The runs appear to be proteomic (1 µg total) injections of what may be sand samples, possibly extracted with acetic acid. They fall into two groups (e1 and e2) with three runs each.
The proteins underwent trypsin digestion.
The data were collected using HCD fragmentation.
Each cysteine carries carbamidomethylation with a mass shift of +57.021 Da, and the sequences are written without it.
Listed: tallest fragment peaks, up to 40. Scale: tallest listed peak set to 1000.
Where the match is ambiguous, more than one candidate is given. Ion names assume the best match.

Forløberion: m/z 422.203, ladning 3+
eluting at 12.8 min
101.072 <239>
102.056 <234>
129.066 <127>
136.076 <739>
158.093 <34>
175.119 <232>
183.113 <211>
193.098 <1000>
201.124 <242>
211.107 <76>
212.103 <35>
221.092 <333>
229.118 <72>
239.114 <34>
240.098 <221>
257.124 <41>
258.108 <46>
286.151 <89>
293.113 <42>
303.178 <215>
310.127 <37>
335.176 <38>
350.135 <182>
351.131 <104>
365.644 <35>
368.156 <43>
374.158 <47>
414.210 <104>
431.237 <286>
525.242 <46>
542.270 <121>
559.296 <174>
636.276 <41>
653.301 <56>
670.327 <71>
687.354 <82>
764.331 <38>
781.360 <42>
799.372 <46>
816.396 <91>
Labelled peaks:
y1 175.119
y2 303.178
y3 431.237
y4 559.296
y5 687.354
y6 816.396
b2 221.092
b3 350.135
y1-NH3 158.093
y2-NH3 286.151
y3-NH3 414.210
y4-NH3 542.270
y5-NH3 670.327
y6-NH3 799.372
a2 193.098
int. EV-CO 201.124
int. EV-H2O 211.107
int. EV 229.118
int. EQ-H2O 240.098
int. QQ 257.124
int. EQ 258.108
int. YE 293.113
imm. Q 101.072
imm. E 102.056
imm. Y 136.076
Possible identities:
1) GYEVEQQQQR (almost certain)
Modifications: none
Chemical formula: C52H81N17O20
Calculated mass: 1263.5844 Da
Cleavages seen: 8 of 9
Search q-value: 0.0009
Residues whose order the peaks leave open: G1-Y2